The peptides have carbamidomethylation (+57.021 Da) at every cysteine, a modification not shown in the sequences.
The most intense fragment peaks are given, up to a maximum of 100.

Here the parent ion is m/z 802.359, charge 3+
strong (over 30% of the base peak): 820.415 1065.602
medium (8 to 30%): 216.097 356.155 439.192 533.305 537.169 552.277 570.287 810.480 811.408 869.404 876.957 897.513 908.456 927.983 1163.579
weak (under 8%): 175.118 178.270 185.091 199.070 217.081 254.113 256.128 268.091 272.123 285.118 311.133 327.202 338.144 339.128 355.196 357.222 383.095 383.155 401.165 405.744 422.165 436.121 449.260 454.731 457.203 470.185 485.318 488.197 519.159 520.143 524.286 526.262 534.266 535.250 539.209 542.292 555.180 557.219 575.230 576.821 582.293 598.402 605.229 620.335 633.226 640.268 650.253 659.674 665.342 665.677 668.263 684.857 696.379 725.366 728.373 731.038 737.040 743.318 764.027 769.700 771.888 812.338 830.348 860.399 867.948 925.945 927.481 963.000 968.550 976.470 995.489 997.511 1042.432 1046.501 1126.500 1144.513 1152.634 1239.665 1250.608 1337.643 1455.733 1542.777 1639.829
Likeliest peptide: TNS(ph)ATLPSSESSPASPDLKLS(ph)R (firm, 98%)
Modified residues: phosphorylation on S3 and phosphorylation on S21; Chemical formula: C93H159N27O43P2; Order not fixed by the main ion series: T1-N2, P7-E10, P13-A14, L18-S21
Peaks accounted for: 175.118 -> y1 | 185.091 -> int(PS) | 199.070 -> b2-NH3 | 216.097 -> b2 | 217.081 -> int(SE) | 254.113 -> int(PSS-H2O) | 256.128 -> int(SPA) | 272.123 -> int(PSS) | 285.118 -> b3-H3PO4 | 356.155 -> b4-H3PO4 | 357.222 -> y3-H3PO4 | 383.095 -> b3 | 401.165 -> int(PSSE) | 405.744 -> y7-H3PO4++ | 436.121 -> b4-H2O | 449.260 -> y8-H3PO4++ | 454.731 -> y7++ | 457.203 -> b5-H3PO4 | 485.318 -> y4-H3PO4 | 488.197 -> int(PSSES) | 533.305 -> y10-H3PO4++ | 537.169 -> b5-H2O | 555.180 -> b5 | 570.287 -> b6-H3PO4 | 575.230 -> int(PSSESS) | 576.821 -> y11-H3PO4++ | 582.293 -> y10++ | 598.402 -> y5-H3PO4 | 620.335 -> y12-H3PO4++ | 640.268 -> a6 | 650.253 -> b6-H2O | 668.263 -> b6 | 684.857 -> y13-H3PO4++ | 696.379 -> y5 | 728.373 -> y14-H3PO4++ | 769.700 -> precursor-H3PO4+++ | 771.888 -> y15-H3PO4++ | 810.480 -> y7-H3PO4 | 811.408 -> y6 | 820.415 -> y16-H3PO4++ | 860.399 -> y16-H2O++ | 869.404 -> y16++ | 876.957 -> y17-H3PO4++ | 897.513 -> y8-H3PO4 | 908.456 -> y7 | 925.945 -> y17++ | 927.481 -> y18-H3PO4++ | 927.983 -> y18-H3PO4++ isotope | 963.000 -> y19-H3PO4++ | 968.550 -> y9-H3PO4 | 976.470 -> y18++ | 995.489 -> y8 | 1046.501 -> y20-H3PO4++ | 1065.602 -> y10-H3PO4 | 1144.513 -> b12-H3PO4 | 1152.634 -> y11-H3PO4 | 1163.579 -> y10 | 1239.665 -> y12-H3PO4 | 1250.608 -> y11 | 1337.643 -> y12 | 1455.733 -> y14-H3PO4 | 1542.777 -> y15-H3PO4 | 1639.829 -> y16-H3PO4

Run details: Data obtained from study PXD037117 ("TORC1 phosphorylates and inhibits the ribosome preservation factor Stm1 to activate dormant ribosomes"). Species in the dataset: Saccharomyces cerevisiae and Homo sapiens. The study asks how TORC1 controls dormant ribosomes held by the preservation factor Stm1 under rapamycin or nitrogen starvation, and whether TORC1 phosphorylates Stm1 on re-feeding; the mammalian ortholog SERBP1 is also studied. Experimental condition: extract: phosphopeptides (Fe(III)-IMAC enrichment). Which instrument? Orbitrap Fusion Lumos.